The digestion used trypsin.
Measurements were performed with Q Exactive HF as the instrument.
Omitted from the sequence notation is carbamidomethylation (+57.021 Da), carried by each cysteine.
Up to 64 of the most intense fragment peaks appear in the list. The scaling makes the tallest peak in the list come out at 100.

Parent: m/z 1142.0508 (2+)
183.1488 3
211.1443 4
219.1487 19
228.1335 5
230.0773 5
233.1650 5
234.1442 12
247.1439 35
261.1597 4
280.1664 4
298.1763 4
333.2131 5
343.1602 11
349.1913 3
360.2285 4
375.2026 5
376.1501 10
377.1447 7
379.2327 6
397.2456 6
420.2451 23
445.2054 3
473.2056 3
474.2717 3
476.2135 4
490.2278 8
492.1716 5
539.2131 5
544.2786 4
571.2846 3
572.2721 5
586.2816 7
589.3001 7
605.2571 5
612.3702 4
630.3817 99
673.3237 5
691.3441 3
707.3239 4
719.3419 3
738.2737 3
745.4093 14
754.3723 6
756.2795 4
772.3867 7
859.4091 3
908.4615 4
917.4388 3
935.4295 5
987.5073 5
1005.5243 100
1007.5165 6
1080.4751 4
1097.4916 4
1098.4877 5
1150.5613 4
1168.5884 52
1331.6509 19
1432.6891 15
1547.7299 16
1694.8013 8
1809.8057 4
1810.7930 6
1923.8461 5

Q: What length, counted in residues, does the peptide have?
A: Peptide length = 19 residues.

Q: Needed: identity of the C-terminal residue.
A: K, that is, lysine.

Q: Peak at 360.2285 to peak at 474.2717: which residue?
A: The gap equals 114.0432 and corresponds to asparagine (N), which has a residue mass of 114.0429.

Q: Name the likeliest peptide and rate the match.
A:
#1 VFINDFDTYYPYDPISVSK, probability 99%

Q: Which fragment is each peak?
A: int. PI-CO (183.1488), int. PI (211.1443), a(2) (219.1487), int. IN (228.1335), int. ND (230.0773), int. FI-CO (233.1650), y(2) (234.1442), b(2) (247.1439), int. FI (261.1597), int. PIS-H2O (280.1664), int. PIS (298.1763), y(3) (333.2131), int. IND (343.1602), b(3) (360.2285), int. FIN (375.2026), int. PYD (376.1501), int. NDF (377.1447), int. PISV (397.2456), y(4) (420.2451), int. PYDP (473.2056), b(4) (474.2717), int. FIND (490.2278), int. NDFD (492.1716), int. YPYD (539.2131), b(5)-H2O (571.2846), b(5)-NH3 (572.2721), b(5) (589.3001), y(6)-H2O (612.3702), y(6) (630.3817), int. PYDPIS (673.3237), b(6)-NH3 (719.3419), y(7) (745.4093), y(9)-H2O (987.5073), y(9) (1005.5243), b(9)-H2O (1097.4916), b(9)-NH3 (1098.4877), y(10) (1168.5884), y(11) (1331.6509), y(12) (1432.6891), y(13) (1547.7299), y(14) (1694.8013), y(15) (1809.8057), y(16) (1923.8461)